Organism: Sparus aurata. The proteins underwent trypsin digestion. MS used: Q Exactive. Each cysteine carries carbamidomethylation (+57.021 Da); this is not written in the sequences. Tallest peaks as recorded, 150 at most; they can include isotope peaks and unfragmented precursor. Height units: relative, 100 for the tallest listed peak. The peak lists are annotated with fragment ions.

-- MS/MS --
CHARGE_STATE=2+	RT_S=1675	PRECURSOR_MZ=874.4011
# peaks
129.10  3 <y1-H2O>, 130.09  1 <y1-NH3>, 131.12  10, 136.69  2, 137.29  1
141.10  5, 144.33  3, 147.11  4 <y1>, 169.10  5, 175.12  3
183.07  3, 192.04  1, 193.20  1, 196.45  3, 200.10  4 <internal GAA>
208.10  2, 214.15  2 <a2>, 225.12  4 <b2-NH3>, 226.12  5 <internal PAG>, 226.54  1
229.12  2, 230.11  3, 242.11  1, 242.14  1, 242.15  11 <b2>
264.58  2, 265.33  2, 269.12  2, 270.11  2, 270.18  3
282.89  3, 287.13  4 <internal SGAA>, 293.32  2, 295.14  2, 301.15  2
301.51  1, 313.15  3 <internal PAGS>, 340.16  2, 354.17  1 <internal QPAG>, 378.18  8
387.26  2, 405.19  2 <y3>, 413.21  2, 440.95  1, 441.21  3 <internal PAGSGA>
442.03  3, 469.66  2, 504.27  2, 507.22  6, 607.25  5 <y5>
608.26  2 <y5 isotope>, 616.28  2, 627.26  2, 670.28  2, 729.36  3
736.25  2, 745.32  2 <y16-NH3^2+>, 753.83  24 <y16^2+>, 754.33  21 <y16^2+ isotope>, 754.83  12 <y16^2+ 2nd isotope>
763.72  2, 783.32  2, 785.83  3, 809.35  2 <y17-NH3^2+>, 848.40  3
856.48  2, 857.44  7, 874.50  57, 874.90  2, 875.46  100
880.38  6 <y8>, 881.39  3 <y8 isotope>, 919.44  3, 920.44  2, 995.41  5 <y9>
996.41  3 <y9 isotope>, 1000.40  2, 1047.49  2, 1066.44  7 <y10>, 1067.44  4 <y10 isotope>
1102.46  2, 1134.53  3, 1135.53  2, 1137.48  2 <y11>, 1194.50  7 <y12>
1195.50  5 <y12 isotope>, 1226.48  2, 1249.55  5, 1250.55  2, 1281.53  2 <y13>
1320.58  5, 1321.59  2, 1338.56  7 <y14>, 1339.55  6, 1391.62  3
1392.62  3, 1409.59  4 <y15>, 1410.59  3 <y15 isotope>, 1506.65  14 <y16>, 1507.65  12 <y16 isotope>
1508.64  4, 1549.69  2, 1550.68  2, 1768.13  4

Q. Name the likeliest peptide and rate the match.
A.
1. LQPAGSGAADSSVSDEEK | almost certain, 99%

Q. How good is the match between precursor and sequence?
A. Against the calculated m/z of 874.4027, the error is -1.8 ppm.

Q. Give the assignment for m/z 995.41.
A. The ion at m/z 995.41 is y9, corresponding to the last 9 residues (DSSVSDEEK), charge 1+.

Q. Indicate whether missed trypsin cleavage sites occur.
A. There are none.

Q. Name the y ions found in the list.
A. y1, y3, y5, y8, y9, y10, y11, y12, y13, y14, y15 and y16.